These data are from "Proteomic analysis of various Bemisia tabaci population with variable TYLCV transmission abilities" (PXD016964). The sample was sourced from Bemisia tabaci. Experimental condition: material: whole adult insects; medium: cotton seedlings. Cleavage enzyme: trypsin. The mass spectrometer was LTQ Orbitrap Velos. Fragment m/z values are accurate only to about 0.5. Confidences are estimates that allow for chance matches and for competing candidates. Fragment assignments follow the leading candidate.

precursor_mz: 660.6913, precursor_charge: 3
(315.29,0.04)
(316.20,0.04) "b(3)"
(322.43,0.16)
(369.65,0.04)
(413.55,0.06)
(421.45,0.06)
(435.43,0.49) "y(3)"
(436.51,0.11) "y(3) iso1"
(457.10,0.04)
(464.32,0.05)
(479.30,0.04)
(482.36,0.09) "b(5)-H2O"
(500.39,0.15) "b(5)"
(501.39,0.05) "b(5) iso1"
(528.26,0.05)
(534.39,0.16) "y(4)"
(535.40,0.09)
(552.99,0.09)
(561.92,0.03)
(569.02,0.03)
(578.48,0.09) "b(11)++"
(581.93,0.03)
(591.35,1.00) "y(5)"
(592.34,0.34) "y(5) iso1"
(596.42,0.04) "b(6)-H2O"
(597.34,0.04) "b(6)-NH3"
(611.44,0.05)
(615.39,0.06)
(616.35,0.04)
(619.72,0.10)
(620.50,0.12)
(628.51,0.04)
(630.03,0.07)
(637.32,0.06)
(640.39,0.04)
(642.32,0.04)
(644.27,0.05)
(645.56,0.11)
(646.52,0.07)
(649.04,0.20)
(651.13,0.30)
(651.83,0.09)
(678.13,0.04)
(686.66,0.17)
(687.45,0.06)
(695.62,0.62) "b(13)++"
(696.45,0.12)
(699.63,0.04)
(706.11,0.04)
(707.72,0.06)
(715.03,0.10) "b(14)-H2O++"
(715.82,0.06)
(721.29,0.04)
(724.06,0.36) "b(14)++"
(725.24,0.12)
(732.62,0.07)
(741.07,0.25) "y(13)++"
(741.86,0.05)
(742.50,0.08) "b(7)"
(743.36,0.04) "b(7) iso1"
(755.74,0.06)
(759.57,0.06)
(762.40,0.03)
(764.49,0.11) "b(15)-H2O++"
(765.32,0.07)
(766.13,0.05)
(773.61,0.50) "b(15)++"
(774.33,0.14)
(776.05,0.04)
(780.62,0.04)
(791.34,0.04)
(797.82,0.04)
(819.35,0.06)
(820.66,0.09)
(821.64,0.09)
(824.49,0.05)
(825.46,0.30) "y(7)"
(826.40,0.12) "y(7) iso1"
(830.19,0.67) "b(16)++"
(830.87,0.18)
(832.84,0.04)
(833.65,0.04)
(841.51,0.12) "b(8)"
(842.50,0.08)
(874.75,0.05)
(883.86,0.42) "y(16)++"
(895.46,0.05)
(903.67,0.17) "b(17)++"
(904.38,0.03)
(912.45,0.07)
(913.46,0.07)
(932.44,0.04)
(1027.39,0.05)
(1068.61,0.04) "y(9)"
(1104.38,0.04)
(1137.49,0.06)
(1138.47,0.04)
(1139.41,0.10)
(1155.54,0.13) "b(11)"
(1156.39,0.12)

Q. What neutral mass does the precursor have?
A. Neutral mass: 1979.052 Da; formula: (m/z − 1.00728) × 3.

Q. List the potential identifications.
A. TLTALNQVADQYAGVLFR - 0.99

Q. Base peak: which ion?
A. The ion at m/z 591.35 is y(5), corresponding to the last 5 residues (GVLFR), charge 1+.

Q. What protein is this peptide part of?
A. Vitellogenin (BEMITA_LOCUS684, A0A9N9ZZN6), residues 34 to 51 (other genes whose proteins hold it: 6).